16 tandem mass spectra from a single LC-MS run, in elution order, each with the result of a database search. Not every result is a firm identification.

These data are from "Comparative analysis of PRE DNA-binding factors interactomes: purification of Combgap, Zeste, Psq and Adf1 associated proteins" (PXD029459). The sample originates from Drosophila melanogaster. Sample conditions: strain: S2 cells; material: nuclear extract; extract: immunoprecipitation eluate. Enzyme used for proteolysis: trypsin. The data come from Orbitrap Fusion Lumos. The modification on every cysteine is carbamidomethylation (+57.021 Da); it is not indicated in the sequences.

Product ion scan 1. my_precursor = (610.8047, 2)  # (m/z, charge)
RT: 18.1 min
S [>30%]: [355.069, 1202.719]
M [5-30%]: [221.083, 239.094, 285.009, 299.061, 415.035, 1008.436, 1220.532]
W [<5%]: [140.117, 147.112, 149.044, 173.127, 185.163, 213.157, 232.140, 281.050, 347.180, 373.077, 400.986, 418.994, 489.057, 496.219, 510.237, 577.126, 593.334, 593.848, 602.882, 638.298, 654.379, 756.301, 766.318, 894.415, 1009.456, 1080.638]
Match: LVNQQQYDGR - 0.90
Elemental formula: C51H81N17O18; Calculated mass: 1219.5945 Da; Error: +0.2 ppm; Explained intensity: 8%; Species: Drosophila melanogaster; Neutral mass: 1219.595 Da
Identified fragments:
185.16,a2
213.16,b2
232.14,y2
496.22,y8-17^2
510.24,y4
638.30,y5
894.42,y7
1008.44,y8

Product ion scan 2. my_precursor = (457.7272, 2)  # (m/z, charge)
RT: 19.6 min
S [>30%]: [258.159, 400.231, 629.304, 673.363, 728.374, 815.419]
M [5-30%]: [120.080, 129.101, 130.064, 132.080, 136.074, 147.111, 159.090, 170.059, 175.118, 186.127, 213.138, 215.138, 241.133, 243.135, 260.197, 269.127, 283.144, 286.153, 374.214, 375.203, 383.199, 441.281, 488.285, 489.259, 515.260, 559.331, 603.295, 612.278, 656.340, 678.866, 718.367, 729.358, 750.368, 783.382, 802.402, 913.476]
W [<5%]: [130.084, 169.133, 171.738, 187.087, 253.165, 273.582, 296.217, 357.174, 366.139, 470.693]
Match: WVNDPQR - 0.99
Elemental formula: C40H59N13O12; Calculated mass: 913.4406 Da; Error: -0.8 ppm; Explained intensity: 42%; Species: Drosophila melanogaster; Neutral mass: 913.440 Da
Identified fragments:
159.09,imm(W)
175.12,y1
258.16,a2
286.15,b2
383.20,y3-17
400.23,y3
515.26,y4
612.28,b5
629.30,y5
728.37,y6

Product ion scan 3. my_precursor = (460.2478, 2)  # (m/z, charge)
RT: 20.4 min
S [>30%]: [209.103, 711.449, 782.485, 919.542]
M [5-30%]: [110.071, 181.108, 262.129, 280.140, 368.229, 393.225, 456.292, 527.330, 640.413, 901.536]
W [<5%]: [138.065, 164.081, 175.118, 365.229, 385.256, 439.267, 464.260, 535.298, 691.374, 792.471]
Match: EVPAYVNK - 0.60
Neutral mass: 918.481 Da
Identified fragments:
691.37,y6
Likely co-fragmented peptide: HAAIAAPLR/2 at m/z 460.28, with y1 175.12, b2 209.10, b3 280.14, y3 385.26, b4 393.23, y4 456.29, b5 464.26, y5 527.33, b6 535.30, y6 640.41, y7 711.45, y8 782.49

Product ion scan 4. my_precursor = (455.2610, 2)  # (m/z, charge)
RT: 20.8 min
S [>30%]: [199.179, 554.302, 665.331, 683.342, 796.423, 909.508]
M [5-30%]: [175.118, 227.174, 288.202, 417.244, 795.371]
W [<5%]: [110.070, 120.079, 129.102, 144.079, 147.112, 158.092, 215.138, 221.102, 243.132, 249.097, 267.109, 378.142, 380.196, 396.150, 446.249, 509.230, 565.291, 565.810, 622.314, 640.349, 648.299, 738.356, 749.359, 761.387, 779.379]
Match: LLEHELR - 0.99
Elemental formula: C40H68N12O12; Calculated mass: 908.5080 Da; Error: -0.6 ppm; Explained intensity: 92%; Species: Drosophila melanogaster; Neutral mass: 908.507 Da
Identified fragments:
110.07,imm(H)
158.09,y1-17
175.12,y1
199.18,a2
215.14,int. LE-28
227.17,b2
243.13,int. LE
249.10,int. EH-18
267.11,int. EH
288.20,y2
378.14,int. EHE-18
396.15,int. EHE
417.24,y3
446.25,prec-18^2
509.23,int. LEHE
554.30,y4
622.31,b5
665.33,y5-18
683.34,y5
796.42,y6
909.51,prec

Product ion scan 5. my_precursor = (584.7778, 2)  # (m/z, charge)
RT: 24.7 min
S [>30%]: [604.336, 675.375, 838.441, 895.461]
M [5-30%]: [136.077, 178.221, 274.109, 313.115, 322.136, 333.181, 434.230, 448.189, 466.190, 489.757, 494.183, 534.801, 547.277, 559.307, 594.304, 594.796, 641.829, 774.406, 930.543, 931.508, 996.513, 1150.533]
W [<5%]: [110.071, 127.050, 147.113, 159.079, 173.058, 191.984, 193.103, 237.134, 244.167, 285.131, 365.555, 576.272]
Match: GDTGYAGLTGEK - 0.99
Elemental formula: C49H77N13O20; Calculated mass: 1167.5408 Da; Error: +0.2 ppm; Explained intensity: 70%; Neutral mass: 1167.541 Da
Identified fragments:
136.08,imm(Y)
147.11,y1
159.08,int. TG
173.06,b2
274.11,b3
313.12,b4-18
333.18,y3
434.23,y4
489.76,y10-18^2
576.27,prec-17^2
604.34,y6
675.38,y7
838.44,y8
895.46,y9
996.51,y10

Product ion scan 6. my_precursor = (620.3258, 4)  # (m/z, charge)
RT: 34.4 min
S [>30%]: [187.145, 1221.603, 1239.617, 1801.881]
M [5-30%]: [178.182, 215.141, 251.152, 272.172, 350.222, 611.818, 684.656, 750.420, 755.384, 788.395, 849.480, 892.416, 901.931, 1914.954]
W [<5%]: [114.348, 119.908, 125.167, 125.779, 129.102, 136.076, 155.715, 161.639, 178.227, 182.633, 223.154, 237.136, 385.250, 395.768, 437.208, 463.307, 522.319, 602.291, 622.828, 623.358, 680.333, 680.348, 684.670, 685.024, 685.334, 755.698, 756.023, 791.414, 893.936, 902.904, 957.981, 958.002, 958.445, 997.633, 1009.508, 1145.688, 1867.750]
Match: TLIVHLPESEDVDDDRKQQIK - 0.90
Elemental formula: C106H176N30O38; Calculated mass: 2477.2762 Da; Error: -0.8 ppm; Explained intensity: 39%; Species: Drosophila melanogaster; Neutral mass: 2477.274 Da
Identified fragments:
129.10,y1-18
187.15,a2
215.14,b2
350.22,int. IVH
463.31,int. LIVH
622.83,y10^2
680.35,y11^2
684.67,y17^3
755.38,y19^3
788.40,y13^2
892.42,y15-18^2
957.98,y16^2
1801.88,y15
1914.95,y16

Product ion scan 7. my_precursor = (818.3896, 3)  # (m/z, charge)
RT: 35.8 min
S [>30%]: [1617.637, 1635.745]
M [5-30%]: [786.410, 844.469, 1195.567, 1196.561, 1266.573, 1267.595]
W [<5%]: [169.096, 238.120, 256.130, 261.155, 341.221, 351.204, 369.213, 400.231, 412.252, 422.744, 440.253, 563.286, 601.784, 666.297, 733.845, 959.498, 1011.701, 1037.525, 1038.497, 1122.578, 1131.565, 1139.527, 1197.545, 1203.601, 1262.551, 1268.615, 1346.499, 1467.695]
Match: KKENDSEEELEYDPALYPQR - 0.90
Elemental formula: C106H161N27O40; Calculated mass: 2452.1394 Da; Error: +3.1 ppm; Explained intensity: 11%; Species: Drosophila melanogaster; Neutral mass: 2452.147 Da
Identified fragments:
369.21,b3-17
400.23,y3
422.74,y7^2
563.29,y4
601.78,b10^2
666.30,b11^2
844.47,y7
959.50,y8
1122.58,y9

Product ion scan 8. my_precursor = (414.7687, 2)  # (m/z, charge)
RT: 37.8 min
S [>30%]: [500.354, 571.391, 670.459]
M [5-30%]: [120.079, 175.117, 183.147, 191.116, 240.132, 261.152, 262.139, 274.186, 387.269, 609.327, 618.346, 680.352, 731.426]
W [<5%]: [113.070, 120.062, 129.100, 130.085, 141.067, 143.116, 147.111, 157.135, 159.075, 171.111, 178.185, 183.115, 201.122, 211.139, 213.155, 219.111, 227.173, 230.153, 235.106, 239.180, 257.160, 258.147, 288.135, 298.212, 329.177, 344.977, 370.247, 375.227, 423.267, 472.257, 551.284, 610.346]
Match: GTVALLVR - 0.99
Elemental formula: C37H69N11O10; Calculated mass: 827.5229 Da; Error: -0.0 ppm; Explained intensity: 70%; Species: Drosophila melanogaster; Neutral mass: 827.523 Da
Identified fragments:
141.07,b2-18
143.12,int. VA-28
159.08,b2
171.11,int. VA
175.12,y1
201.12,int. TV
227.17,int. LL
230.15,a3
240.13,b3-18
257.16,y2-17
258.15,b3
274.19,y2
298.21,int. ALL
329.18,b4
370.25,y3-17
387.27,y3
500.35,y4
571.39,y5
670.46,y6

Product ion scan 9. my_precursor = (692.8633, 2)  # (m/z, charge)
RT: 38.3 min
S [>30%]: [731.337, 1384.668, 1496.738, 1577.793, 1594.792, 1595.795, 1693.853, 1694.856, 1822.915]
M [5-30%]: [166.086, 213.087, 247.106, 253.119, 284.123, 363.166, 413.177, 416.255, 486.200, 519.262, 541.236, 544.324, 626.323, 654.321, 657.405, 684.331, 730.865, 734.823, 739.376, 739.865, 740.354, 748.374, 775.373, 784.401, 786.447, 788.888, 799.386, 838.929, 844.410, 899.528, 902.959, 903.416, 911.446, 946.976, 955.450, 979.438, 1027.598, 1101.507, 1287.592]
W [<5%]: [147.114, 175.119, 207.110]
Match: DNQQLELQQLR - 0.90
Elemental formula: C57H97N19O21; Calculated mass: 1383.7106 Da; Error: +1.0 ppm; Explained intensity: 10%; Species: Drosophila melanogaster; Neutral mass: 1383.712 Da
Identified fragments:
175.12,y1
416.26,y3
486.20,b4
544.32,y4
657.41,y5
786.45,y6
899.53,y7
1027.60,y8

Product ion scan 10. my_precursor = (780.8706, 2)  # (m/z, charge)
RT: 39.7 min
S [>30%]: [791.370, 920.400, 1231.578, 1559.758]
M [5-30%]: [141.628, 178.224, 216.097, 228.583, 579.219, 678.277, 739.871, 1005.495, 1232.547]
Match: TNNPETILVECDR - 0.99
Elemental formula: C63H105N19O25S; Calculated mass: 1559.7250 Da; Error: +1.1 ppm; Explained intensity: 51%; Species: Drosophila melanogaster; Neutral mass: 1559.727 Da
Identified fragments:
216.10,b2
579.22,y4
678.28,y5
791.37,y6
1005.50,y8
1231.58,y10

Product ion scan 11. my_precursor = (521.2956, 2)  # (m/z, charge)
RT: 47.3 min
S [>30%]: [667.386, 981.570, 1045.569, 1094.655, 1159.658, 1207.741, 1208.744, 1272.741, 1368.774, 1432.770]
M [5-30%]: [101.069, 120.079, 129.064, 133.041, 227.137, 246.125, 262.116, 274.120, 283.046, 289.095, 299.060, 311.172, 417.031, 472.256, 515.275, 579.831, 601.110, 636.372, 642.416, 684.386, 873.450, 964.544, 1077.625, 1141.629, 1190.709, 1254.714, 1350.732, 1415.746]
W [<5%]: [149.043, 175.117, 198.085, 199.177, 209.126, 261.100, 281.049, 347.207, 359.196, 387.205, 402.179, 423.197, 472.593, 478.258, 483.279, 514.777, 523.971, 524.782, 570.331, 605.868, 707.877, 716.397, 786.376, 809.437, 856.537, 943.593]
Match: GGFLPGAGPLR - 0.90
Elemental formula: C48H76N14O12; Calculated mass: 1040.5767 Da; Error: -0.1 ppm; Explained intensity: 9%; Species: Drosophila melanogaster; Neutral mass: 1040.577 Da
Identified fragments:
120.08,imm(F)
175.12,y1
262.12,b3
472.26,b5
570.33,y6
667.39,y7

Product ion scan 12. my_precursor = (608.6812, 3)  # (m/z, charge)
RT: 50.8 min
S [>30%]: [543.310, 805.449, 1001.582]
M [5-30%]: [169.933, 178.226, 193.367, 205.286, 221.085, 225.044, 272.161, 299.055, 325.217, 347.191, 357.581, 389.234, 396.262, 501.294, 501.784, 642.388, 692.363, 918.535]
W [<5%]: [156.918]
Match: VAPHSSIILTYVPVKAE - 0.90
Elemental formula: C85H138N20O24; Calculated mass: 1823.0193 Da; Error: +1.4 ppm; Explained intensity: 75%; Species: Drosophila melanogaster; Neutral mass: 1823.022 Da
Identified fragments:
272.16,y5^2
347.19,y3
501.29,b10-18^2
501.78,y9-17^2
543.31,y5
642.39,y6
692.36,b7
805.45,b8
918.54,b9
1001.58,b10-18

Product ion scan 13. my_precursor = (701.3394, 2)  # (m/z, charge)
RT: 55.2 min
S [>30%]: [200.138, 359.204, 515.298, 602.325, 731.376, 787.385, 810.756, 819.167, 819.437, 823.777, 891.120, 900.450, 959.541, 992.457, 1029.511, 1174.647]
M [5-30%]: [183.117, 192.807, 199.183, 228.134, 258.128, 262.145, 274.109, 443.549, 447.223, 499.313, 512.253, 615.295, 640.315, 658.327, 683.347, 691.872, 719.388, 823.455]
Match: GTDVELFQFM[Oxidation]AK - 0.90
Elemental formula: C63H96N14O20S; Calculated mass: 1400.6646 Da; Error: -0.3 ppm; Explained intensity: 29%; Species: Drosophila melanogaster; Neutral mass: 1400.664 Da
Identified fragments:
200.14,y2-18
512.25,y4
615.30,b6
640.32,y5
787.39,y6
900.45,y7
1029.51,y8

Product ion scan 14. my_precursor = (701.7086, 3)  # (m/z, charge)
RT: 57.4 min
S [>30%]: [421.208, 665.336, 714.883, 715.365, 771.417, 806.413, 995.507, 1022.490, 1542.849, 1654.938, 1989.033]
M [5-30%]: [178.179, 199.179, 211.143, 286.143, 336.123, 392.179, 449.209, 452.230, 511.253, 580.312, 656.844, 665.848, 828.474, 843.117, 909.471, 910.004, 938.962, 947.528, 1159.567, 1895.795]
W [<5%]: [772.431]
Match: LGDYLIVGLHTDPVVNSYK - 0.90
Elemental formula: C97H151N23O29; Calculated mass: 2102.1048 Da; Error: -0.4 ppm; Explained intensity: 47%; Species: Drosophila melanogaster; Neutral mass: 2102.104 Da
Identified fragments:
286.14,b3
336.12,int. GDY
421.21,a4
449.21,b4
452.23,y8-18^2
511.25,y4
665.34,y12^2
714.88,y13^2
771.42,y14^2
995.51,y18^2
1159.57,y10
1654.94,y15

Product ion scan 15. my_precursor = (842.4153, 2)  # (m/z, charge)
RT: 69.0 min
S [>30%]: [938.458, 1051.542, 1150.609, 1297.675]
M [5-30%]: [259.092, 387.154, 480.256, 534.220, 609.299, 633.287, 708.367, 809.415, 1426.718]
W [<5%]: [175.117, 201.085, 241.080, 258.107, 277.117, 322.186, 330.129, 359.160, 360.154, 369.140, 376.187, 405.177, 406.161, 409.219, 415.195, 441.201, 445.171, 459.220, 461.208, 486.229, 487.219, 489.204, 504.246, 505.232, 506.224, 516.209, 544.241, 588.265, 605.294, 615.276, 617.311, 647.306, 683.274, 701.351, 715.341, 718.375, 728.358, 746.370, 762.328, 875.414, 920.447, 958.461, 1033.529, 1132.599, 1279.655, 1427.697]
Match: GAEEFVIETVEASFR - 0.99
Elemental formula: C75H114N18O26; Calculated mass: 1682.8152 Da; Error: +0.5 ppm; Explained intensity: 91%; Species: Drosophila melanogaster; Neutral mass: 1682.816 Da
Identified fragments:
175.12,y1
201.09,int. AE
241.08,int. EE-18
258.11,b3
259.09,int. EE
277.12,int. EF
322.19,y2
330.13,int. AEE
369.14,b4-18
376.19,int. EFV
387.15,b4
406.16,int. EEF
409.22,y3
480.26,y4
505.23,int. EEFV
506.22,a5
516.21,b5-18
534.22,b5
605.29,a6
609.30,y5
615.28,b6-18
633.29,b6
708.37,y6
718.38,a7
728.36,b7-18
746.37,b7
809.42,y7
875.41,b8
920.45,y8-18
938.46,y8
1033.53,y9-18
1051.54,y9
1132.60,y10-18
1150.61,y10
1297.68,y11
1426.72,y12

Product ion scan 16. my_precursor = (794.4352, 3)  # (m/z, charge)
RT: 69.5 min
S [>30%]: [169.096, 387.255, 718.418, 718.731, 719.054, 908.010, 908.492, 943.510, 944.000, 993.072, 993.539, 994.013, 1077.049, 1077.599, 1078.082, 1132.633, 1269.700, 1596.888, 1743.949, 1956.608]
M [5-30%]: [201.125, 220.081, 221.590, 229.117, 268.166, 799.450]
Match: IDPAVAAFVDIHNTLVNSLMIK - 0.90
Elemental formula: C108H177N27O31S; Calculated mass: 2380.2825 Da; Error: +0.6 ppm; Explained intensity: 36%; Neutral mass: 2380.284 Da
Identified fragments:
201.13,a2
229.12,b2
268.17,int. PAV
908.01,y16^2
943.51,y17^2
1132.63,y10
1269.70,y11
1596.89,y14
1743.95,y15